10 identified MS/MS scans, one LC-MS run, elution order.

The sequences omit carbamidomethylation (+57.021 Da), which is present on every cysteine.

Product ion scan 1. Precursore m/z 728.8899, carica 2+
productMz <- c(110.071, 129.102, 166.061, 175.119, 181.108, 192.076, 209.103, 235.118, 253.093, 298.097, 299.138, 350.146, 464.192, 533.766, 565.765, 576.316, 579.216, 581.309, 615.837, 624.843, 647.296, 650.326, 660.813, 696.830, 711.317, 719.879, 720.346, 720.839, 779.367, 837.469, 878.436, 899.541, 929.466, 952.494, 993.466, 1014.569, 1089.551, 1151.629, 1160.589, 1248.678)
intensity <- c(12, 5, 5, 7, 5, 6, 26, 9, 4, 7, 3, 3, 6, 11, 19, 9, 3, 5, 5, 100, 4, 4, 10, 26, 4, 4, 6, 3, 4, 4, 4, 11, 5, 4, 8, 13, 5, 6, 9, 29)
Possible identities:
- AHPHDGAGQGLIKR (prob. 0.90)
Observed mass: 1455.765 Da
Residues whose order the peaks leave open: A1-H2, G6-K13
Explained peaks:
| m/z | ion |
|---|---|
| 624.843 | y12²⁺ |
| 1248.678 | y12 |
| 209.103 | b2 |
| 1014.569 | y10 |
| 110.071 | imm(H) |
| 899.541 | y9 |
| 576.316 | y11²⁺ |
| 235.118 | internal-HP |
| 175.119 | y1 |
| 1151.629 | y11 |
| 181.108 | a2 |
| 615.837 | y12-H2O²⁺ |
| 253.093 | internal-HD |
| 719.879 | precursor-H2O²⁺ |
| 350.146 | internal-PHD |
Another precursor seems to contribute: YYHDVEKEAM(ox)R [z=2] - b3 464.192, b4 579.216, y5 650.326, y6 779.367, y7 878.436, y8 993.466

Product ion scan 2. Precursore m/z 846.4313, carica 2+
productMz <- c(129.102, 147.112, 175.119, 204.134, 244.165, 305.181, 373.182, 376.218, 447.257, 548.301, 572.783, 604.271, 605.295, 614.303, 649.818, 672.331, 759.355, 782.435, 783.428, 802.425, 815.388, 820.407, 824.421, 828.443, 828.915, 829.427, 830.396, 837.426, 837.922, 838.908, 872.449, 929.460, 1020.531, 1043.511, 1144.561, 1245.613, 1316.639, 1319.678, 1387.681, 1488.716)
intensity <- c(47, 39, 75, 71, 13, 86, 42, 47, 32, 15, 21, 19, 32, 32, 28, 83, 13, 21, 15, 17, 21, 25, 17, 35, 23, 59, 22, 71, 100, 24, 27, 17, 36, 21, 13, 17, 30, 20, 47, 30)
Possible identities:
- RTDALDSLGNTTAATGK (prob. 0.99)
Observed mass: 1690.848 Da
Residues whose order the peaks leave open: R1-D3, A4-D6
Explained peaks:
| m/z | ion |
|---|---|
| 837.922 | precursor-NH3²⁺ |
| 305.181 | y3 |
| 672.331 | b6 |
| 204.134 | y2 |
| 837.426 | precursor-H2O²⁺ |
| 376.218 | y4 |
| 129.102 | y1-H2O |
| 1387.681 | b14 |
| 373.182 | b3 |
| 147.112 | y1 |
| 1020.531 | y11 |
| 614.303 | b12-H2O²⁺ |
| 447.257 | y5 |
| 1488.716 | b15 |
| 1316.639 | b13 |
| 649.818 | b13-H2O²⁺ |
| 872.449 | b8 |
| 820.407 | y9 |
| 1043.511 | b10 |
| 572.783 | b11²⁺ |
| 1319.678 | y14 |
| 1245.613 | b12 |
| 929.460 | b9 |
| 548.301 | y6 |
| 759.355 | b7 |
| 1144.561 | b11 |

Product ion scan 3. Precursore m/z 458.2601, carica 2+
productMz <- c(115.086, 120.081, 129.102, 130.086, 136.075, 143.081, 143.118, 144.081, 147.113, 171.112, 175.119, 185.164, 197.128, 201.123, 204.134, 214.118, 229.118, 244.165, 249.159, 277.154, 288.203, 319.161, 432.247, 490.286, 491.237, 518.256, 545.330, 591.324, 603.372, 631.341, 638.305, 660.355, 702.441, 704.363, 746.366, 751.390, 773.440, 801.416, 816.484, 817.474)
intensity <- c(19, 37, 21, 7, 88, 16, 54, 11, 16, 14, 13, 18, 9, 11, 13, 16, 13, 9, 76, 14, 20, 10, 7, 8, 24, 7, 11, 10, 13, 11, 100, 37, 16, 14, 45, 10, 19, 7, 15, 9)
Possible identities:
- AAIDLIDGK (prob. 0.99)
Observed mass: 914.506 Da
Residues whose order the peaks leave open: none
Explained peaks:
| m/z | ion |
|---|---|
| 660.355 | y6 |
| 129.102 | y1-H2O |
| 115.086 | a2 |
| 773.440 | y7 |
| 143.081 | b2 |
| 147.113 | y1 |
| 204.134 | y2 |
| 545.330 | y5 |
| 319.161 | y3 |
| 432.247 | y4 |
| 130.086 | y1-NH3 |

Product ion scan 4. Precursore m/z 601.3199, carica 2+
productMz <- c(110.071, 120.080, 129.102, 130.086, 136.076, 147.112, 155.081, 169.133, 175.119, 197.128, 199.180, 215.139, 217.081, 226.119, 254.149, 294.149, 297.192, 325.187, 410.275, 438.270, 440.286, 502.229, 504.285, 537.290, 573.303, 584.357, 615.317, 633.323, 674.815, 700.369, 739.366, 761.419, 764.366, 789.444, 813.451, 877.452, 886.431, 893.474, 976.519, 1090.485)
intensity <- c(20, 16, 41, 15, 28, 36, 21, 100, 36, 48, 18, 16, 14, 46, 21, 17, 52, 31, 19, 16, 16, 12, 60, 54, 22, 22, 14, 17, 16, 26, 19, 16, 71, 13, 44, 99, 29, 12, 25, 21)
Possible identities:
- AGPVLMEPIM(ox)K (prob. 0.99)
Observed mass: 1200.625 Da
Residues whose order the peaks leave open: A1-G2, P8-I9
Explained peaks:
| m/z | ion |
|---|---|
| 169.133 | internal-PV-CO |
| 877.452 | y7 |
| 764.366 | y6 |
| 504.285 | y4 |
| 537.290 | y9²⁺ |
| 297.192 | a4 |
| 197.128 | internal-PV |
| 226.119 | b3 |
| 813.451 | y7-CH4SO |
| 129.102 | y1-H2O |
| 147.112 | y1 |
| 325.187 | b4 |
| 700.369 | y6-CH4SO |
| 976.519 | y8 |
| 254.149 | internal-GPV |
| 155.081 | internal-GP |
| 410.275 | a5 |
| 294.149 | y2 |
| 633.323 | y5 |
| 440.286 | y4-CH4SO |
| 438.270 | b5 |
| 130.086 | y1-NH3 |
| 615.317 | y5-H2O |

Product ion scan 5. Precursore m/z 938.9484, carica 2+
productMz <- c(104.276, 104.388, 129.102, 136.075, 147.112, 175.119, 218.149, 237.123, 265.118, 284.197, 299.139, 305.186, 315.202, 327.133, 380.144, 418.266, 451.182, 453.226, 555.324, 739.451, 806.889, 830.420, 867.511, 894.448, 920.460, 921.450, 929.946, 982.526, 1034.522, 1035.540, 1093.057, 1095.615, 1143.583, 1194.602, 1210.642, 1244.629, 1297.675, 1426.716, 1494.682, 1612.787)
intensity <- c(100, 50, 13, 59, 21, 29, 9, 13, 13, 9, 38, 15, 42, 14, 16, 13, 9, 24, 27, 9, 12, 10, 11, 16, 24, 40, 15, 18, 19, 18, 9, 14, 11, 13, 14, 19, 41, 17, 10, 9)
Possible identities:
- YTDAESDLDQAIHLSAK (prob. 0.99)
Observed mass: 1875.882 Da
Residues whose order the peaks leave open: Y1-T2, A11-I12, L14-S15
Explained peaks:
| m/z | ion |
|---|---|
| 136.075 | imm(Y) |
| 1297.675 | y12 |
| 555.324 | y5 |
| 147.112 | y1 |
| 982.526 | y9 |
| 1426.716 | y13 |
| 380.144 | b3 |
| 929.946 | precursor-H2O²⁺ |
| 1210.642 | y11 |
| 1095.615 | y10 |
| 129.102 | y1-H2O |
| 237.123 | a2 |
| 265.118 | b2 |
| 418.266 | y4 |
| 806.889 | y15²⁺ |
| 867.511 | y8 |
| 739.451 | y7 |
| 218.149 | y2 |
| 451.182 | b4 |
| 1612.787 | y15 |

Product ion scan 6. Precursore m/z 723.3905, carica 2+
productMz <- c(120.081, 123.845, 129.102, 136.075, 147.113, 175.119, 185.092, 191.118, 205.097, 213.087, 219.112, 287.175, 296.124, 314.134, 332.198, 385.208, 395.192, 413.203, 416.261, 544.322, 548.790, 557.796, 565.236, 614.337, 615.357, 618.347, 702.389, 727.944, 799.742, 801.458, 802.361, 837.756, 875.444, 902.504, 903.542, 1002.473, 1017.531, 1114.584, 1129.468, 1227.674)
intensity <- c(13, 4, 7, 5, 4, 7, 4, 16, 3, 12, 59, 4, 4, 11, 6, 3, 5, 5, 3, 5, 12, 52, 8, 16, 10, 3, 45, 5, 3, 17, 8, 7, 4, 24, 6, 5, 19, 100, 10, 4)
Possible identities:
- FALPDTVSAQQIR (prob. 0.99)
Observed mass: 1444.766 Da
Residues whose order the peaks leave open: F1-A2, Q11-I12
Explained peaks:
| m/z | ion |
|---|---|
| 1114.584 | y10 |
| 219.112 | b2 |
| 557.796 | y10²⁺ |
| 702.389 | y6 |
| 902.504 | y8 |
| 1017.531 | y9 |
| 801.458 | y7 |
| 191.118 | a2 |
| 614.337 | y11²⁺ |
| 120.081 | imm(F) |
| 213.087 | internal-PD |
| 548.790 | y10-H2O²⁺ |
| 314.134 | internal-PDT |
| 615.357 | y5 |
| 175.119 | y1 |
| 332.198 | b3 |
| 544.322 | y4 |
| 413.203 | internal-PDTV |
| 185.092 | internal-PD-CO |
| 296.124 | internal-PDT-H2O |
| 1227.674 | y11 |
| 416.261 | y3 |

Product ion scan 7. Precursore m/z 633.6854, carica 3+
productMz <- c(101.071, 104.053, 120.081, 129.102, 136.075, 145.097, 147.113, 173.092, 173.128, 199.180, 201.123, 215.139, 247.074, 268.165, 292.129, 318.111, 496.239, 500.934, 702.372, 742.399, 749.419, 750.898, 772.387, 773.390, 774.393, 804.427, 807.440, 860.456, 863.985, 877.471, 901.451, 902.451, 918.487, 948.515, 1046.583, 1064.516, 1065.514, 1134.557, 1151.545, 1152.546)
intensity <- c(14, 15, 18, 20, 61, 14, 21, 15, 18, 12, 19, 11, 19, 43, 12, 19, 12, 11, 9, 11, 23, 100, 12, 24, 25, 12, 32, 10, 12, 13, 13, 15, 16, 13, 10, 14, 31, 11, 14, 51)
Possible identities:
- ATILPDLEKDGTVANTLK (prob. 0.90)
Observed mass: 1898.034 Da
Residues whose order the peaks leave open: A1-T2, D6-E8, D10-L17
Explained peaks:
| m/z | ion |
|---|---|
| 750.898 | y14²⁺ |
| 268.165 | b3-H2O |
| 807.440 | y15²⁺ |
| 147.113 | y1 |
| 129.102 | y1-H2O |
| 918.487 | y9 |
| 173.092 | b2 |
| 145.097 | a2 |
| 863.985 | y16²⁺ |
| 1046.583 | y10 |
| 702.372 | y13²⁺ |

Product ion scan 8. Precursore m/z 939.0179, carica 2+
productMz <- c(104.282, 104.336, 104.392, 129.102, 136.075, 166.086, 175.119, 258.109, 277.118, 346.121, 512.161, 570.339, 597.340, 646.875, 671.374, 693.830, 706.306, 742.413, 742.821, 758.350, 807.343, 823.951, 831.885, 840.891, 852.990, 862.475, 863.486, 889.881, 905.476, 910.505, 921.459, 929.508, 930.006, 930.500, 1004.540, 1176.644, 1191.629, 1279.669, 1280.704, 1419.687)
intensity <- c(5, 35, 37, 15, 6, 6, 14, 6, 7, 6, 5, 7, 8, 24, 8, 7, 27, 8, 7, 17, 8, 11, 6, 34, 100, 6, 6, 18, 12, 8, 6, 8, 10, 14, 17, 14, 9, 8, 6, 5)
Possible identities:
- GDLGIEVPQERIPGIQR (prob. 0.90)
Observed mass: 1876.021 Da
Residues whose order the peaks leave open: L3-E6, P8-I12, P13-Q16
Explained peaks:
| m/z | ion |
|---|---|
| 852.990 | y15²⁺ |
| 646.875 | y11²⁺ |
| 175.119 | y1 |
| 930.500 | precursor-NH3²⁺ |
| 1176.644 | y10-NH3 |
| 930.006 | precursor-H2O²⁺ |
| 910.505 | y16²⁺ |
| 597.340 | y10²⁺ |
| 570.339 | y5 |

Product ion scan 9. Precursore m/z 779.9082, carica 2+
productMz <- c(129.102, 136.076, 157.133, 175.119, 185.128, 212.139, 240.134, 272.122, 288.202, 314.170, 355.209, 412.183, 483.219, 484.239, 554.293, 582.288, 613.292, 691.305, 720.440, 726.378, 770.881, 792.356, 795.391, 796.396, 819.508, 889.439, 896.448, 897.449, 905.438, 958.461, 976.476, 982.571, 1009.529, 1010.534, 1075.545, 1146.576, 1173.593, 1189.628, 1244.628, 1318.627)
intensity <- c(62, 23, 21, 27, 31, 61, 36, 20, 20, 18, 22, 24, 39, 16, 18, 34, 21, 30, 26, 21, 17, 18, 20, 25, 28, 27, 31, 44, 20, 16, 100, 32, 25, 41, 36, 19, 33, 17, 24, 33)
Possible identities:
- ALGAELVLTPGADGM(ox)K (prob. 0.90)
Observed mass: 1557.802 Da
Residues whose order the peaks leave open: A1-L2, G3-V7, P10-K16
Explained peaks:
| m/z | ion |
|---|---|
| 129.102 | y1-H2O |
| 185.128 | b2 |
| 691.305 | y7 |
| 157.133 | a2 |
| 905.438 | y9 |
| 792.356 | y8 |

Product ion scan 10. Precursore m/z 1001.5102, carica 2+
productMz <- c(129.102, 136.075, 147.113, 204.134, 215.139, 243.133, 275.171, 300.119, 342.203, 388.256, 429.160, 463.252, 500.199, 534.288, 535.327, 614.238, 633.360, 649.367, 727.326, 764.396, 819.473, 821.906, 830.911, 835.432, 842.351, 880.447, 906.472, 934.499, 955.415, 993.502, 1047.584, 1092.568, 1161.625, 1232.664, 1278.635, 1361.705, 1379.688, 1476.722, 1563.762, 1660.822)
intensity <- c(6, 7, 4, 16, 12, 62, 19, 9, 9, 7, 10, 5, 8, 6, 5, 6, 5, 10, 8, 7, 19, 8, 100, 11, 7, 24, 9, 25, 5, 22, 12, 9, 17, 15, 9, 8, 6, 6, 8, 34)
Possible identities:
- LEVPSDEANLDGLNFLAGK (prob. 0.99)
Observed mass: 2001.006 Da
Residues whose order the peaks leave open: L1-E2, G12-L13
Explained peaks:
| m/z | ion |
|---|---|
| 830.911 | y16²⁺ |
| 243.133 | b2 |
| 1660.822 | y16 |
| 934.499 | y9 |
| 880.447 | y17²⁺ |
| 819.473 | y8 |
| 275.171 | y3 |
| 1161.625 | y11 |
| 204.134 | y2 |
| 1232.664 | y12 |
| 1047.584 | y10 |
| 215.139 | a2 |
| 649.367 | y6 |
| 429.160 | internal-PSDE |
| 300.119 | internal-PSD |
| 342.203 | b3 |
| 1361.705 | y13 |
| 821.906 | y16-H2O²⁺ |
| 1563.762 | y15 |
| 500.199 | internal-PSDEA |
| 388.256 | y4 |
| 1476.722 | y14 |
| 129.102 | y1-H2O |
| 614.238 | internal-PSDEAN |
| 535.327 | y5 |
| 147.113 | y1 |
Another precursor seems to contribute: IGVGAENCADKESGAYTGEVSAAMVASTGAK [z=3] - y5 463.252, y6 534.288, y7 633.360, y8 764.396, y9 835.432, y10 906.472, y11 993.502, y12 1092.568, y14 1278.635, y15 1379.688

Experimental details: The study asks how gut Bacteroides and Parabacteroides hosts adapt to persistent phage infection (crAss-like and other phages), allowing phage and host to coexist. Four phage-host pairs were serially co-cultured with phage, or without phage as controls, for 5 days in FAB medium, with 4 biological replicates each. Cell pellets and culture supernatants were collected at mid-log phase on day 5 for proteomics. For digestion, trypsin was used. The instrument was Orbitrap Exploris 480, and the fragmentation method was HCD.